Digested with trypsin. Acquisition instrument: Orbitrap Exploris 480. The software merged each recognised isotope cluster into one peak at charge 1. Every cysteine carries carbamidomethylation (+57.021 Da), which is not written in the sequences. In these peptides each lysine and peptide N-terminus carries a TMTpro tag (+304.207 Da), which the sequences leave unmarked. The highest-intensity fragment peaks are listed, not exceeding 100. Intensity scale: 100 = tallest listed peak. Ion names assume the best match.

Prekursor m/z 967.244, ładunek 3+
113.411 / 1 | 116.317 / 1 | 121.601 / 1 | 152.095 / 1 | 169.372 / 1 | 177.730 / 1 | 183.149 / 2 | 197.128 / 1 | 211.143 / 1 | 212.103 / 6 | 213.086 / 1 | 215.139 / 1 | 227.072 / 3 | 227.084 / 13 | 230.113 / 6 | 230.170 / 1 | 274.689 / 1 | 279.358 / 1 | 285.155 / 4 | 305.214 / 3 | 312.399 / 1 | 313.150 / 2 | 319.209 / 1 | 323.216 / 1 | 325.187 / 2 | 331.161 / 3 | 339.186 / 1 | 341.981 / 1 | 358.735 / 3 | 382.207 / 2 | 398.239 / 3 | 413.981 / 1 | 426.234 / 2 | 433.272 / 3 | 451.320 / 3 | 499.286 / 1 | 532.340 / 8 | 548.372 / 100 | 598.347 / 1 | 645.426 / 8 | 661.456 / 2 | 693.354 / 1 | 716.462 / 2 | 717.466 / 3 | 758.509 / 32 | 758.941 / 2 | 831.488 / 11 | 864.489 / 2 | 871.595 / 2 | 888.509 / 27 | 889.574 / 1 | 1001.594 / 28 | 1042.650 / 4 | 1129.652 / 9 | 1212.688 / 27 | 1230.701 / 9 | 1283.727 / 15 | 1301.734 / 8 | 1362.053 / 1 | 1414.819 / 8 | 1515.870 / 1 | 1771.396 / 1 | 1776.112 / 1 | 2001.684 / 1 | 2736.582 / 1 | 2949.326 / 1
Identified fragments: 451.320 -> y_1; 548.372 -> y_2; 274.689 -> y_2++; 661.456 -> y_3; 758.509 -> y_4; 871.595 -> y_5; 433.272 -> b_2; 532.340 -> b_3; 645.426 -> b_4; 716.462 -> b_5; 831.488 -> b_6; 888.509 -> b_7; 1001.594 -> b_8; 1129.652 -> b_9; 1230.701 -> b_10; 1301.734 -> b_11; 1414.819 -> b_12; 1212.688 -> b_10-H2O; 1283.727 -> b_11-H2O; 183.149 -> internal LP-CO; 197.128 -> internal TI-H2O; 211.143 -> internal LP; 212.103 -> internal QT-H2O; 215.139 -> internal TI; 230.113 -> internal QT; 325.187 -> internal NLP; 305.214 -> tag ion
Proposed sequence: GAVLADGLQTALSQTIANLPIPK [firm, 99%]
Modified residues: only the fixed ones; Calculated monoisotopic mass: 2898.7039 Da; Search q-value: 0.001